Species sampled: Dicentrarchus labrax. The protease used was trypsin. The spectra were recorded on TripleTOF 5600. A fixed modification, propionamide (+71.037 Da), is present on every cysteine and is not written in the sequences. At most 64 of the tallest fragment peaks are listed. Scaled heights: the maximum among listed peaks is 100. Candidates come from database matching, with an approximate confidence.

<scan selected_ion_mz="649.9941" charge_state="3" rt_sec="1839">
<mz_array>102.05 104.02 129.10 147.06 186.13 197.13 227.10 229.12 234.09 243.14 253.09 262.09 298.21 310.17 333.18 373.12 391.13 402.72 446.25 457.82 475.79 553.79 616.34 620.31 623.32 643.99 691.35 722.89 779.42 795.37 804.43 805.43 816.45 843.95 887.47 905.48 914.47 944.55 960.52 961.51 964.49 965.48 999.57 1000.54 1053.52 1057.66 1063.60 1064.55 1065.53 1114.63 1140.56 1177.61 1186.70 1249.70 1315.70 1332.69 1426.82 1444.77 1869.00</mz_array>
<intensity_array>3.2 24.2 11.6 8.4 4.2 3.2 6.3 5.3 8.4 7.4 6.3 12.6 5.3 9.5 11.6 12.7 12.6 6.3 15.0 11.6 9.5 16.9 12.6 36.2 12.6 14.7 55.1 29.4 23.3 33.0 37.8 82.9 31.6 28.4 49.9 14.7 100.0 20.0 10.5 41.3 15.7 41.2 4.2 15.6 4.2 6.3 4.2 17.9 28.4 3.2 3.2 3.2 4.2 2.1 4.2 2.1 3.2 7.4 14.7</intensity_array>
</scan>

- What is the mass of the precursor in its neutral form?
  M = (m/z − 1.00728) × 3 = 1946.960 Da.

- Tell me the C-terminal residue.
  Residue: lysine (K).

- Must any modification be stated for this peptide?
  Negative.

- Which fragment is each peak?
  - 129.10: y1-18
- 147.06: a1
- 234.09: a2
- 262.09: b2
- 373.12: b3-18
- 391.13: b3
- 616.34: y5
- 643.99: precursor-18^3
- 722.89: y12^2
- 779.42: y13^2
- 816.45: y7
- 843.95: y14^2
- 887.47: y15^2
- 944.55: y8
- 1186.70: y10
- 1315.70: y11
- 1444.77: y12

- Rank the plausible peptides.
  CSELEEELKTVQNNLK
Probability correct: 99%

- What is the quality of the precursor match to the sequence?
  That is an error of -0.7 ppm, since the calculated m/z is 649.9946.

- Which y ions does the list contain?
  y5, y7, y8, y10, y11, y12, y13, y14 and y15.

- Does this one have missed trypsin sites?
  After K9; 1 in total.

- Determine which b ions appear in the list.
  b2 and b3.